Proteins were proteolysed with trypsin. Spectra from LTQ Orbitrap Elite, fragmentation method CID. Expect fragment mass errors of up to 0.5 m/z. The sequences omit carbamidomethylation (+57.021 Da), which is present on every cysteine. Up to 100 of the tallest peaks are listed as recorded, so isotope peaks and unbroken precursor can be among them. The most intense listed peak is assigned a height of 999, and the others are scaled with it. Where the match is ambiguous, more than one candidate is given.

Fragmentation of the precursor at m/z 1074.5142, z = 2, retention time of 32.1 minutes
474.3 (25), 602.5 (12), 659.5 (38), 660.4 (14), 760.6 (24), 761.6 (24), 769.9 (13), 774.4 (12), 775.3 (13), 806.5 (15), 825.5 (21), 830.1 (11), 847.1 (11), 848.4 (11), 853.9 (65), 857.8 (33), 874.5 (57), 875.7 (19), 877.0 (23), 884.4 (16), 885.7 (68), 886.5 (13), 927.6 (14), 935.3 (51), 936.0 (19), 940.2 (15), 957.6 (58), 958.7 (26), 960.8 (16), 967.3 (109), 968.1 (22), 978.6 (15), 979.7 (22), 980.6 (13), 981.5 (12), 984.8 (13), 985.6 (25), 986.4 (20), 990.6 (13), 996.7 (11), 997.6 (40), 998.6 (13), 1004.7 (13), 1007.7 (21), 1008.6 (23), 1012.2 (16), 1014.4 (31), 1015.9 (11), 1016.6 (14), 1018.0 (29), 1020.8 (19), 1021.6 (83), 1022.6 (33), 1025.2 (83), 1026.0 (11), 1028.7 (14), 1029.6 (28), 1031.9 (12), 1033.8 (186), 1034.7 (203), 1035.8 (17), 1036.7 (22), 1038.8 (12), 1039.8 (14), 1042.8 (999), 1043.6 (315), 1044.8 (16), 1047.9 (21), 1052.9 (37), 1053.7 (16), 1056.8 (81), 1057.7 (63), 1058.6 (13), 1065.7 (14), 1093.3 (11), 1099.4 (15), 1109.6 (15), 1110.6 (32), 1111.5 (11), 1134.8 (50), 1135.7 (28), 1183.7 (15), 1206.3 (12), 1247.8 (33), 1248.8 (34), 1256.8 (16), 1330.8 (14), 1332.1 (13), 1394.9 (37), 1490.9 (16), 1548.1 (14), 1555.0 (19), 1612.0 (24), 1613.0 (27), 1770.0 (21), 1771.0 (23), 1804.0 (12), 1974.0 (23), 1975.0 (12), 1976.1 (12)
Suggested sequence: NTYGTGCFLLM[Oxidation]NTGKEAVR (near certain, 99%)
Elemental formula: C91H146N26O30S2
Calculated monoisotopic mass: 2147.0140 Da
Mass error: -0.1 ppm
Backbone bonds with an ion: 12 of 18
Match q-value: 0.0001
Measured neutral mass: 2147.014 Da
Fragment ions: y4 at 474.3, y6 at 659.5, y6 13C at 660.4, y7 at 760.6, y8 at 874.5, y8 13C at 875.7, y16^2+ at 885.7, y17^2+ at 967.3, b9-NH3 at 997.6, b9-NH3 13C at 998.6, y18-H2O^2+ at 1008.6, b9 at 1014.4, y9 at 1021.6, y9 13C at 1022.6, b10-NH3 at 1110.6, b10-NH3 13C at 1111.5, y10 at 1134.8, y10 13C at 1135.7, y11 at 1247.8, y12 at 1394.9, y14 at 1612.0, y14 13C at 1613.0, y16 at 1770.0, y16 13C at 1771.0, b18 at 1974.0, b18 13C at 1975.0